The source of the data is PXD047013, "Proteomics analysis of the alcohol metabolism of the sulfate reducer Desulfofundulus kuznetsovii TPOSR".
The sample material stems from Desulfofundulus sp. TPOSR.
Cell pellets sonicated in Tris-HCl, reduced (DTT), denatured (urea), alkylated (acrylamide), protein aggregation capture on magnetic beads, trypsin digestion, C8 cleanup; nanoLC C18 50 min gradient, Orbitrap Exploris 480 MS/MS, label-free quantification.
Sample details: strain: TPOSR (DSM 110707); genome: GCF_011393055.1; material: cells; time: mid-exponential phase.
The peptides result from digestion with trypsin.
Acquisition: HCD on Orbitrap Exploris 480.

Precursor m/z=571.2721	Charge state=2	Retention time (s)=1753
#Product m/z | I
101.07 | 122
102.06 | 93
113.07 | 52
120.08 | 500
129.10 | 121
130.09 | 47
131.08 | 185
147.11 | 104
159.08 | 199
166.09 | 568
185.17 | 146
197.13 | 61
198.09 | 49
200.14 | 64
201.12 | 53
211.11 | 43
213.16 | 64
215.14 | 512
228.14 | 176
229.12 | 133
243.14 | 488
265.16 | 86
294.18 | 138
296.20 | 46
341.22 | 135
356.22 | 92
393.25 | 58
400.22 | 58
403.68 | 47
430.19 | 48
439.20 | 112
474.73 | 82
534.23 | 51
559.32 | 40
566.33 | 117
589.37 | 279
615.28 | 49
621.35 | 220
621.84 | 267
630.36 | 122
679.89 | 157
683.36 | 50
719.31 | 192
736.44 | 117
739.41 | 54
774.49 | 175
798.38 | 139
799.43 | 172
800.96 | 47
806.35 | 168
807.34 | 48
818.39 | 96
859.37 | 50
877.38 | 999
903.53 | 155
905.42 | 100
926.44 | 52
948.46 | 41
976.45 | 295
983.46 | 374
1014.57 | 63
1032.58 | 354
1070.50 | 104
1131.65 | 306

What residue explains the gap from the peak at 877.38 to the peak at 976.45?
The interval measures 99.07 and matches valine (V), residue mass 99.07.

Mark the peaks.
[(166.09, "y1 +F"), (265.16, "y2 +V"), (683.36, "y5 +RFD"), (798.38, "y6 +D"), (926.44, "y7 +Q"), (983.46, "y8 +G"), (1070.50, "y9 +S"), (159.08, "b2 +AS"), (877.38, "b8"), (439.20, "b8++"), (976.45, "b9 +V"), (198.09, "b3-H2O"), (859.37, "b8-H2O"), (430.19, "b8-H2O++"), (131.08, "a2"), (948.46, "a9"), (534.23, "DRFD internal"), (101.07, "Imm-Q"), (120.08, "Imm-F")]

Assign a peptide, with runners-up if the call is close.
ASGQDRFDVF [0.99]

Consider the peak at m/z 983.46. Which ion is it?
The ion observed at m/z 983.46 is y8. It represents the last 8 residues (GQDRFDVF), charge 1+.

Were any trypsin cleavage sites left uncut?
Cleavage was missed after R6, for a total of 1.

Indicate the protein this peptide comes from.
Nitrite/Sulfite reductase ferredoxin-like half domain-containing protein (SAMN02745219_00171, A0A1M6AK02, Desulfofundulus thermosubterraneus), residues 147 to 156.